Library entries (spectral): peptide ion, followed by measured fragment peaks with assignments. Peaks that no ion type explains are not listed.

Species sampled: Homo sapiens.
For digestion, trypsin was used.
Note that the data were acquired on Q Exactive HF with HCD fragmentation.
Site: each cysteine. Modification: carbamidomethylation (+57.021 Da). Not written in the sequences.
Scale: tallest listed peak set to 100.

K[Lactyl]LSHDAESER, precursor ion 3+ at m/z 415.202
706.3033 (I=100) y6
653.3224 (I=12) b5
591.2740 (I=62) y5
522.2426 (I=16) y9²⁺
520.2349 (I=43) y4
465.7004 (I=58) y8²⁺
456.6908 (I=19) y8-H2O²⁺
422.1824 (I=84) y7²⁺
401.2416 (I=11) b3
391.1954 (I=50) y3
340.1237 (I=21) SHD internal
327.1657 (I=32) b5²⁺
314.2051 (I=18) b2
286.2133 (I=80) a2
269.6526 (I=25) b4²⁺
P(correct): 90%